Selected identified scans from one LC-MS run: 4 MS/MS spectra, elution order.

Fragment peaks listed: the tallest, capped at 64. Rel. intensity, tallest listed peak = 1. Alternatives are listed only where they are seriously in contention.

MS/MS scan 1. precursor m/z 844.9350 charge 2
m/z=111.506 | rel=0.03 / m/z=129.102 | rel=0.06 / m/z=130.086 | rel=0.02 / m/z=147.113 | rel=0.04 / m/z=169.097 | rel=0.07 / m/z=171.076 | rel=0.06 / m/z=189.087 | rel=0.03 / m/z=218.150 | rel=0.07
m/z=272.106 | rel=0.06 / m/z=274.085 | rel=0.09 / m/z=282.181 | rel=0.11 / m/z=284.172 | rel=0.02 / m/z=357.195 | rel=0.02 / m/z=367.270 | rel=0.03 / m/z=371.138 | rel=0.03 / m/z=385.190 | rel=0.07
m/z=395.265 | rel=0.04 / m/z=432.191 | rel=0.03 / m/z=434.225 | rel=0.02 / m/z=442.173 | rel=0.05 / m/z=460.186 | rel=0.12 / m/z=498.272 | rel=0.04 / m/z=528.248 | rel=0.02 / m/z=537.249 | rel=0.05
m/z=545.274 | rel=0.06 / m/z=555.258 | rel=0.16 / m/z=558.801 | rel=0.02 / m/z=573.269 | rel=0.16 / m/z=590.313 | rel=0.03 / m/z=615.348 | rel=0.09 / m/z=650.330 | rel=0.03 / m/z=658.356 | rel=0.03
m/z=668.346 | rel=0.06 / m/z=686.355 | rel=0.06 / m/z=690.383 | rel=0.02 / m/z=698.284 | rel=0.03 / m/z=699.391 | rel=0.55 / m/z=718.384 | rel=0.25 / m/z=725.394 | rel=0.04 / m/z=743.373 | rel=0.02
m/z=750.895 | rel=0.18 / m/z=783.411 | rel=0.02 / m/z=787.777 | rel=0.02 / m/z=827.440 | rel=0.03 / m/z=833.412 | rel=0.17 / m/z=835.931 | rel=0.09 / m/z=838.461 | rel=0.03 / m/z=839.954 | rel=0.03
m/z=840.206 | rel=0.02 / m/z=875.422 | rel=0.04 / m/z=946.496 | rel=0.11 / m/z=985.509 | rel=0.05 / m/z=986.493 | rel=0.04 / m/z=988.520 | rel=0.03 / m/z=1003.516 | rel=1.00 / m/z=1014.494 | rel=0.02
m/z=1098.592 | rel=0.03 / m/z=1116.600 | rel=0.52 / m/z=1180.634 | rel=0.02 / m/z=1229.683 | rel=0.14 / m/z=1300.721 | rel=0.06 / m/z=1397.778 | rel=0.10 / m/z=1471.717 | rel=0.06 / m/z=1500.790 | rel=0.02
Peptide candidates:
1) STCPALIGLDGARSEAK | 99%
Bonds covered: 12 of 16; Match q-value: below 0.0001; Source protein: Polyprenyl synthetase (Amuc_1264, B2URK4); Residues the ladder does not order: S1-T2, G11-R13, S14-E15
Assignments:
m/z=111.506 | rel=0.03 | ann=unassigned / m/z=129.102 | rel=0.06 | ann=y1-H2O / m/z=130.086 | rel=0.02 | ann=y1-NH3 / m/z=147.113 | rel=0.04 | ann=y1 / m/z=169.097 | rel=0.07 | ann=int PA / m/z=171.076 | rel=0.06 | ann=b2-H2O / m/z=189.087 | rel=0.03 | ann=b2 / m/z=218.150 | rel=0.07 | ann=y2
m/z=272.106 | rel=0.06 | ann=int CPA / m/z=274.085 | rel=0.09 | ann=b3-H2O / m/z=282.181 | rel=0.11 | ann=int PAL / m/z=284.172 | rel=0.02 | ann=unassigned / m/z=357.195 | rel=0.02 | ann=unassigned / m/z=367.270 | rel=0.03 | ann=unassigned / m/z=371.138 | rel=0.03 | ann=b4-H2O / m/z=385.190 | rel=0.07 | ann=int CPAL
m/z=395.265 | rel=0.04 | ann=int PALI / m/z=432.191 | rel=0.03 | ann=a5 / m/z=434.225 | rel=0.02 | ann=y4 / m/z=442.173 | rel=0.05 | ann=b5-H2O / m/z=460.186 | rel=0.12 | ann=b5 / m/z=498.272 | rel=0.04 | ann=unassigned / m/z=528.248 | rel=0.02 | ann=unassigned / m/z=537.249 | rel=0.05 | ann=unassigned
m/z=545.274 | rel=0.06 | ann=a6 / m/z=555.258 | rel=0.16 | ann=b6-H2O / m/z=558.801 | rel=0.02 | ann=y11++ / m/z=573.269 | rel=0.16 | ann=b6 / m/z=590.313 | rel=0.03 | ann=unassigned / m/z=615.348 | rel=0.09 | ann=y12++ / m/z=650.330 | rel=0.03 | ann=unassigned / m/z=658.356 | rel=0.03 | ann=a7
m/z=668.346 | rel=0.06 | ann=b7-H2O / m/z=686.355 | rel=0.06 | ann=b7 / m/z=690.383 | rel=0.02 | ann=y14-H2O++ / m/z=698.284 | rel=0.03 | ann=unassigned / m/z=699.391 | rel=0.55 | ann=y14++ / m/z=718.384 | rel=0.25 | ann=y7 / m/z=725.394 | rel=0.04 | ann=unassigned / m/z=743.373 | rel=0.02 | ann=b8
m/z=750.895 | rel=0.18 | ann=y15++ / m/z=783.411 | rel=0.02 | ann=unassigned / m/z=787.777 | rel=0.02 | ann=unassigned / m/z=827.440 | rel=0.03 | ann=unassigned / m/z=833.412 | rel=0.17 | ann=y8 / m/z=835.931 | rel=0.09 | ann=p-H2O++ / m/z=838.461 | rel=0.03 | ann=unassigned / m/z=839.954 | rel=0.03 | ann=unassigned
m/z=840.206 | rel=0.02 | ann=unassigned / m/z=875.422 | rel=0.04 | ann=unassigned / m/z=946.496 | rel=0.11 | ann=y9 / m/z=985.509 | rel=0.05 | ann=y10-H2O / m/z=986.493 | rel=0.04 | ann=y10-NH3 / m/z=988.520 | rel=0.03 | ann=unassigned / m/z=1003.516 | rel=1.00 | ann=y10 / m/z=1014.494 | rel=0.02 | ann=unassigned
m/z=1098.592 | rel=0.03 | ann=y11-H2O / m/z=1116.600 | rel=0.52 | ann=y11 / m/z=1180.634 | rel=0.02 | ann=unassigned / m/z=1229.683 | rel=0.14 | ann=y12 / m/z=1300.721 | rel=0.06 | ann=y13 / m/z=1397.778 | rel=0.10 | ann=y14 / m/z=1471.717 | rel=0.06 | ann=b15 / m/z=1500.790 | rel=0.02 | ann=y15

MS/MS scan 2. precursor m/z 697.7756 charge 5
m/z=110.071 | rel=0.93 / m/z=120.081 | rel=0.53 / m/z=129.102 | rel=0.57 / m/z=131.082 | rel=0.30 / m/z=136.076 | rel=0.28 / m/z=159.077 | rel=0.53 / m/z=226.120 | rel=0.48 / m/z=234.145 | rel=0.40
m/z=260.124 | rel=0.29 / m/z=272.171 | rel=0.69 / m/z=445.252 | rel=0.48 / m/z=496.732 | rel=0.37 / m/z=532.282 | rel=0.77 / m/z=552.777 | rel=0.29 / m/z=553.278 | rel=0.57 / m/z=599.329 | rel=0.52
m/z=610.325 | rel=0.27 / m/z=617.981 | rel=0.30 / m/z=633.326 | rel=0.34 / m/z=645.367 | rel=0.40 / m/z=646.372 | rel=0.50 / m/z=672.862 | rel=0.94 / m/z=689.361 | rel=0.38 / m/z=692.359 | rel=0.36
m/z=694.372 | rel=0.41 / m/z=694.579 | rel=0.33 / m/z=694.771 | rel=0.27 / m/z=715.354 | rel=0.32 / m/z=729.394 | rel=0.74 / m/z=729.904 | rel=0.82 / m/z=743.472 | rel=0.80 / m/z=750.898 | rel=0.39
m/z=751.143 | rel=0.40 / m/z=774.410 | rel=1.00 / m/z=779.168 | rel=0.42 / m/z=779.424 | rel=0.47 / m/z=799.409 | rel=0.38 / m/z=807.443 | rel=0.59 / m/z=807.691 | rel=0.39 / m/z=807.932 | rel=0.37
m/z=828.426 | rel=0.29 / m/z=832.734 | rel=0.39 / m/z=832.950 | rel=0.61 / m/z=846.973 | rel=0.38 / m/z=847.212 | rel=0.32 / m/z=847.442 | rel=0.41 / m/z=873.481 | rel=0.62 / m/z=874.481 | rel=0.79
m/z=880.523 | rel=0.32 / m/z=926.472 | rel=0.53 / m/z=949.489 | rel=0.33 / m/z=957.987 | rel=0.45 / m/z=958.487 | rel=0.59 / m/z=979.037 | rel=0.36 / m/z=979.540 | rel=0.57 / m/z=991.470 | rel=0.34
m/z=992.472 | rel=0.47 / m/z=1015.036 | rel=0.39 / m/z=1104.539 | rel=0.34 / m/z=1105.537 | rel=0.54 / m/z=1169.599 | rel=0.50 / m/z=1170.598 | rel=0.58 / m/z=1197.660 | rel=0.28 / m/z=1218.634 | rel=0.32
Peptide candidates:
1) TGTLLSHTGHSLSHVGVTEIIFSTEHPVSILSK | 90%
Bonds covered: 11 of 32; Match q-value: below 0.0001; Source protein: Metallophosphoesterase (Amuc_0922, B2UQL9); Residues the ladder does not order: T1-G2, L4-H14, G16-E19, S23-E25, P27-L31, S32-K33
Assignments:
m/z=110.071 | rel=0.93 | ann=Imm-H / m/z=120.081 | rel=0.53 | ann=Imm-F / m/z=129.102 | rel=0.57 | ann=y1-H2O / m/z=131.082 | rel=0.30 | ann=a2 / m/z=136.076 | rel=0.28 | ann=unassigned / m/z=159.077 | rel=0.53 | ann=b2 / m/z=226.120 | rel=0.48 | ann=unassigned / m/z=234.145 | rel=0.40 | ann=y2
m/z=260.124 | rel=0.29 | ann=b3 / m/z=272.171 | rel=0.69 | ann=unassigned / m/z=445.252 | rel=0.48 | ann=unassigned / m/z=496.732 | rel=0.37 | ann=unassigned / m/z=532.282 | rel=0.77 | ann=unassigned / m/z=552.777 | rel=0.29 | ann=unassigned / m/z=553.278 | rel=0.57 | ann=unassigned / m/z=599.329 | rel=0.52 | ann=y11++
m/z=610.325 | rel=0.27 | ann=unassigned / m/z=617.981 | rel=0.30 | ann=unassigned / m/z=633.326 | rel=0.34 | ann=unassigned / m/z=645.367 | rel=0.40 | ann=unassigned / m/z=646.372 | rel=0.50 | ann=unassigned / m/z=672.862 | rel=0.94 | ann=y12++ / m/z=689.361 | rel=0.38 | ann=unassigned / m/z=692.359 | rel=0.36 | ann=unassigned
m/z=694.372 | rel=0.41 | ann=p-NH3^5 / m/z=694.579 | rel=0.33 | ann=p-NH3^5 isotope / m/z=694.771 | rel=0.27 | ann=unassigned / m/z=715.354 | rel=0.32 | ann=b14++ / m/z=729.394 | rel=0.74 | ann=y13++ / m/z=729.904 | rel=0.82 | ann=unassigned / m/z=743.472 | rel=0.80 | ann=y7 / m/z=750.898 | rel=0.39 | ann=unassigned
m/z=751.143 | rel=0.40 | ann=unassigned / m/z=774.410 | rel=1.00 | ann=unassigned / m/z=779.168 | rel=0.42 | ann=unassigned / m/z=779.424 | rel=0.47 | ann=unassigned / m/z=799.409 | rel=0.38 | ann=unassigned / m/z=807.443 | rel=0.59 | ann=unassigned / m/z=807.691 | rel=0.39 | ann=unassigned / m/z=807.932 | rel=0.37 | ann=unassigned
m/z=828.426 | rel=0.29 | ann=unassigned / m/z=832.734 | rel=0.39 | ann=unassigned / m/z=832.950 | rel=0.61 | ann=unassigned / m/z=846.973 | rel=0.38 | ann=unassigned / m/z=847.212 | rel=0.32 | ann=unassigned / m/z=847.442 | rel=0.41 | ann=unassigned / m/z=873.481 | rel=0.62 | ann=unassigned / m/z=874.481 | rel=0.79 | ann=unassigned
m/z=880.523 | rel=0.32 | ann=y8 / m/z=926.472 | rel=0.53 | ann=unassigned / m/z=949.489 | rel=0.33 | ann=unassigned / m/z=957.987 | rel=0.45 | ann=b19++ / m/z=958.487 | rel=0.59 | ann=b19++ isotope / m/z=979.037 | rel=0.36 | ann=y18++ / m/z=979.540 | rel=0.57 | ann=y18++ isotope / m/z=991.470 | rel=0.34 | ann=unassigned
m/z=992.472 | rel=0.47 | ann=unassigned / m/z=1015.036 | rel=0.39 | ann=unassigned / m/z=1104.539 | rel=0.34 | ann=unassigned / m/z=1105.537 | rel=0.54 | ann=unassigned / m/z=1169.599 | rel=0.50 | ann=unassigned / m/z=1170.598 | rel=0.58 | ann=unassigned / m/z=1197.660 | rel=0.28 | ann=y11 / m/z=1218.634 | rel=0.32 | ann=unassigned

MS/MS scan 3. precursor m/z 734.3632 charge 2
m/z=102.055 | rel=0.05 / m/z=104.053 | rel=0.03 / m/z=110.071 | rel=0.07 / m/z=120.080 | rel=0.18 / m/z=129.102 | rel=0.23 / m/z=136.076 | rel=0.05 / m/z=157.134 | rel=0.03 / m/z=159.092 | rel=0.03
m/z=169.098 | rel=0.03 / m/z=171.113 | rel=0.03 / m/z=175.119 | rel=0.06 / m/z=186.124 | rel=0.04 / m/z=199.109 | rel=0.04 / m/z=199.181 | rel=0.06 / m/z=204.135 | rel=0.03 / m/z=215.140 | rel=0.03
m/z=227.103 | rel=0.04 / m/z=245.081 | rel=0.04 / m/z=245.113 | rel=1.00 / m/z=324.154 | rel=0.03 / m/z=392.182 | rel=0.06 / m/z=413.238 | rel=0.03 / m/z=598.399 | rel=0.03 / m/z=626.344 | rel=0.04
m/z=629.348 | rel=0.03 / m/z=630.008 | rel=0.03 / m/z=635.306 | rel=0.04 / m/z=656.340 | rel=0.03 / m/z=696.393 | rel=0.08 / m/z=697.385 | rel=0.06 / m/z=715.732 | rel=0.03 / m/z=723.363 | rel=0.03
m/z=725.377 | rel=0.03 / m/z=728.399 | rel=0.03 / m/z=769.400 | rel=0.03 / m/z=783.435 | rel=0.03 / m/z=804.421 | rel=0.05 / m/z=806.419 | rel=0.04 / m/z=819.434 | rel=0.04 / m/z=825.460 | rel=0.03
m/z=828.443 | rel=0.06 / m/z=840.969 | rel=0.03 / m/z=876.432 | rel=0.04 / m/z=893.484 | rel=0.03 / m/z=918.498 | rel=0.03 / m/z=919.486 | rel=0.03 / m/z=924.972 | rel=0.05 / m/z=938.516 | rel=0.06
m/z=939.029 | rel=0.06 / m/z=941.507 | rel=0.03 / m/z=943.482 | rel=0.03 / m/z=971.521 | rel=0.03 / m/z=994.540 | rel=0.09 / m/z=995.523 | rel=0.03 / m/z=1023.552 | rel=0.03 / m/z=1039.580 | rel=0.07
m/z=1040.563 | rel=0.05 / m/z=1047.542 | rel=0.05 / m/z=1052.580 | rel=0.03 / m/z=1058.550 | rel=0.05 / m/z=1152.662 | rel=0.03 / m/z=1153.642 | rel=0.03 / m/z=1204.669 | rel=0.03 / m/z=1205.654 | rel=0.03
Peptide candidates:
1) LLGEGWYGLSFPE | 85%
Bonds covered: 5 of 12; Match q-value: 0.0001; Source protein: Uncharacterized protein (Amuc_1455, B2UL04); Residues the ladder does not order: L1-E4, G5-W6, Y7-G8, L9-S10, P12-E13
Assignments:
m/z=102.055 | rel=0.05 | ann=Imm-E / m/z=104.053 | rel=0.03 | ann=unassigned / m/z=110.071 | rel=0.07 | ann=unassigned / m/z=120.080 | rel=0.18 | ann=Imm-F / m/z=129.102 | rel=0.23 | ann=unassigned / m/z=136.076 | rel=0.05 | ann=Imm-Y / m/z=157.134 | rel=0.03 | ann=unassigned / m/z=159.092 | rel=0.03 | ann=Imm-W
m/z=169.098 | rel=0.03 | ann=unassigned / m/z=171.113 | rel=0.03 | ann=int LG / m/z=175.119 | rel=0.06 | ann=unassigned / m/z=186.124 | rel=0.04 | ann=unassigned / m/z=199.109 | rel=0.04 | ann=unassigned / m/z=199.181 | rel=0.06 | ann=a2 / m/z=204.135 | rel=0.03 | ann=unassigned / m/z=215.140 | rel=0.03 | ann=unassigned
m/z=227.103 | rel=0.04 | ann=y2-H2O / m/z=245.081 | rel=0.04 | ann=unassigned / m/z=245.113 | rel=1.00 | ann=y2 / m/z=324.154 | rel=0.03 | ann=unassigned / m/z=392.182 | rel=0.06 | ann=y3 / m/z=413.238 | rel=0.03 | ann=b4 / m/z=598.399 | rel=0.03 | ann=unassigned / m/z=626.344 | rel=0.04 | ann=unassigned
m/z=629.348 | rel=0.03 | ann=unassigned / m/z=630.008 | rel=0.03 | ann=unassigned / m/z=635.306 | rel=0.04 | ann=unassigned / m/z=656.340 | rel=0.03 | ann=b6 / m/z=696.393 | rel=0.08 | ann=unassigned / m/z=697.385 | rel=0.06 | ann=unassigned / m/z=715.732 | rel=0.03 | ann=unassigned / m/z=723.363 | rel=0.03 | ann=unassigned
m/z=725.377 | rel=0.03 | ann=unassigned / m/z=728.399 | rel=0.03 | ann=unassigned / m/z=769.400 | rel=0.03 | ann=unassigned / m/z=783.435 | rel=0.03 | ann=unassigned / m/z=804.421 | rel=0.05 | ann=unassigned / m/z=806.419 | rel=0.04 | ann=unassigned / m/z=819.434 | rel=0.04 | ann=unassigned / m/z=825.460 | rel=0.03 | ann=unassigned
m/z=828.443 | rel=0.06 | ann=unassigned / m/z=840.969 | rel=0.03 | ann=unassigned / m/z=876.432 | rel=0.04 | ann=b8 / m/z=893.484 | rel=0.03 | ann=unassigned / m/z=918.498 | rel=0.03 | ann=unassigned / m/z=919.486 | rel=0.03 | ann=unassigned / m/z=924.972 | rel=0.05 | ann=unassigned / m/z=938.516 | rel=0.06 | ann=unassigned
m/z=939.029 | rel=0.06 | ann=unassigned / m/z=941.507 | rel=0.03 | ann=unassigned / m/z=943.482 | rel=0.03 | ann=unassigned / m/z=971.521 | rel=0.03 | ann=unassigned / m/z=994.540 | rel=0.09 | ann=unassigned / m/z=995.523 | rel=0.03 | ann=unassigned / m/z=1023.552 | rel=0.03 | ann=unassigned / m/z=1039.580 | rel=0.07 | ann=unassigned
m/z=1040.563 | rel=0.05 | ann=unassigned / m/z=1047.542 | rel=0.05 | ann=unassigned / m/z=1052.580 | rel=0.03 | ann=unassigned / m/z=1058.550 | rel=0.05 | ann=unassigned / m/z=1152.662 | rel=0.03 | ann=unassigned / m/z=1153.642 | rel=0.03 | ann=unassigned / m/z=1204.669 | rel=0.03 | ann=unassigned / m/z=1205.654 | rel=0.03 | ann=unassigned

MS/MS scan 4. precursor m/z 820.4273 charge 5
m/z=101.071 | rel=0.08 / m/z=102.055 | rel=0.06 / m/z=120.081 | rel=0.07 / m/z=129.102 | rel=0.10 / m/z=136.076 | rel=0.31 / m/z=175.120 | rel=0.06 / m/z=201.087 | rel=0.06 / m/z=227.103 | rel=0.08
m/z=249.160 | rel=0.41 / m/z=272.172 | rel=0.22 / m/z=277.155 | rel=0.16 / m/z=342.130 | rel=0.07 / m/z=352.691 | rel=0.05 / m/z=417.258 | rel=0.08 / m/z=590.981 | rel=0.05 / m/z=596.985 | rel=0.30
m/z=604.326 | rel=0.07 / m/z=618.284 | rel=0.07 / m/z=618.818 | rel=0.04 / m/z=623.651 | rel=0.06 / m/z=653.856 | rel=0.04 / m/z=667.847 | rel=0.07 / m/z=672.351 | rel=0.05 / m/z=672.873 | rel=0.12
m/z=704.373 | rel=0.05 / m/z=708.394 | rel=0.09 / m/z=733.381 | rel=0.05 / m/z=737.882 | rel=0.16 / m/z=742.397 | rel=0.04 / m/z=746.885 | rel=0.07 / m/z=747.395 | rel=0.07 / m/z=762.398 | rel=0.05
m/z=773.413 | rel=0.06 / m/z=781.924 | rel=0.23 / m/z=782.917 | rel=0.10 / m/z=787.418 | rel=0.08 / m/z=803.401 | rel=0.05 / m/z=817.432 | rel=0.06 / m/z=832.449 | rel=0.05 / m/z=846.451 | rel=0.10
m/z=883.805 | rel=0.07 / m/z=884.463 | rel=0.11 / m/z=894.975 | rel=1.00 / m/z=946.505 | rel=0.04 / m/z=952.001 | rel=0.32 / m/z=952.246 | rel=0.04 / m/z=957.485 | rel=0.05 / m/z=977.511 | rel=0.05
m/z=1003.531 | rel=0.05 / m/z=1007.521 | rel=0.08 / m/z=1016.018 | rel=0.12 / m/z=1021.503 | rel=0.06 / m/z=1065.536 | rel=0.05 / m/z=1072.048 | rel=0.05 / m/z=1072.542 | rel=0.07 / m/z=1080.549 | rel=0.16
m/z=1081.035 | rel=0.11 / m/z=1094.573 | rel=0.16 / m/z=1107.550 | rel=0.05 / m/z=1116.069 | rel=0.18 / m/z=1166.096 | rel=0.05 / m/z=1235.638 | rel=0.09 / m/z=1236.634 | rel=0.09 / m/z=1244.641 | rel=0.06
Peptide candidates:
1) YLPEDYLGKVYGIVGTVAEQNPEFAPFARDILDNKR | 90%
Bonds covered: 14 of 35; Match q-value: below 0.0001; Source protein: DNA topoisomerase (Amuc_0898, B2UQJ6); Residues the ladder does not order: Y1-L2, P3-D5, Y6-V14, G15-V17, P26-D33, N34-K35
Assignments:
m/z=101.071 | rel=0.08 | ann=Imm-Q / m/z=102.055 | rel=0.06 | ann=Imm-E / m/z=120.081 | rel=0.07 | ann=Imm-F / m/z=129.102 | rel=0.10 | ann=unassigned / m/z=136.076 | rel=0.31 | ann=Imm-Y / m/z=175.120 | rel=0.06 | ann=y1 / m/z=201.087 | rel=0.06 | ann=int AE / m/z=227.103 | rel=0.08 | ann=int PE
m/z=249.160 | rel=0.41 | ann=a2 / m/z=272.172 | rel=0.22 | ann=unassigned / m/z=277.155 | rel=0.16 | ann=b2 / m/z=342.130 | rel=0.07 | ann=int PED / m/z=352.691 | rel=0.05 | ann=unassigned / m/z=417.258 | rel=0.08 | ann=y3 / m/z=590.981 | rel=0.05 | ann=unassigned / m/z=596.985 | rel=0.30 | ann=y15+++
m/z=604.326 | rel=0.07 | ann=unassigned / m/z=618.284 | rel=0.07 | ann=b5 / m/z=618.818 | rel=0.04 | ann=unassigned / m/z=623.651 | rel=0.06 | ann=unassigned / m/z=653.856 | rel=0.04 | ann=unassigned / m/z=667.847 | rel=0.07 | ann=unassigned / m/z=672.351 | rel=0.05 | ann=unassigned / m/z=672.873 | rel=0.12 | ann=y11++
m/z=704.373 | rel=0.05 | ann=unassigned / m/z=708.394 | rel=0.09 | ann=y12++ / m/z=733.381 | rel=0.05 | ann=unassigned / m/z=737.882 | rel=0.16 | ann=unassigned / m/z=742.397 | rel=0.04 | ann=unassigned / m/z=746.885 | rel=0.07 | ann=unassigned / m/z=747.395 | rel=0.07 | ann=b13-H2O++ / m/z=762.398 | rel=0.05 | ann=unassigned
m/z=773.413 | rel=0.06 | ann=y13-NH3++ / m/z=781.924 | rel=0.23 | ann=y13++ / m/z=782.917 | rel=0.10 | ann=unassigned / m/z=787.418 | rel=0.08 | ann=unassigned / m/z=803.401 | rel=0.05 | ann=unassigned / m/z=817.432 | rel=0.06 | ann=unassigned / m/z=832.449 | rel=0.05 | ann=unassigned / m/z=846.451 | rel=0.10 | ann=y14++
m/z=883.805 | rel=0.07 | ann=unassigned / m/z=884.463 | rel=0.11 | ann=unassigned / m/z=894.975 | rel=1.00 | ann=y15++ / m/z=946.505 | rel=0.04 | ann=unassigned / m/z=952.001 | rel=0.32 | ann=y16++ / m/z=952.246 | rel=0.04 | ann=unassigned / m/z=957.485 | rel=0.05 | ann=unassigned / m/z=977.511 | rel=0.05 | ann=unassigned
m/z=1003.531 | rel=0.05 | ann=unassigned / m/z=1007.521 | rel=0.08 | ann=y17-NH3++ / m/z=1016.018 | rel=0.12 | ann=y17++ / m/z=1021.503 | rel=0.06 | ann=unassigned / m/z=1065.536 | rel=0.05 | ann=unassigned / m/z=1072.048 | rel=0.05 | ann=y18-NH3++ / m/z=1072.542 | rel=0.07 | ann=y18-NH3++ isotope / m/z=1080.549 | rel=0.16 | ann=y18++
m/z=1081.035 | rel=0.11 | ann=unassigned / m/z=1094.573 | rel=0.16 | ann=unassigned / m/z=1107.550 | rel=0.05 | ann=y19-NH3++ / m/z=1116.069 | rel=0.18 | ann=y19++ / m/z=1166.096 | rel=0.05 | ann=unassigned / m/z=1235.638 | rel=0.09 | ann=y22-H2O++ / m/z=1236.634 | rel=0.09 | ann=unassigned / m/z=1244.641 | rel=0.06 | ann=y22++

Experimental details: The sample material stems from Akkermansia muciniphila ATCC BAA-835. Experimental condition: strain: MucT (ATCC BAA-835); material: cells; medium: basal medium; treatment: vehicle control; time: 12 h. Protein digestion was performed with trypsin. The instrument in this experiment was Orbitrap Exploris 480; ions were fragmented by HCD.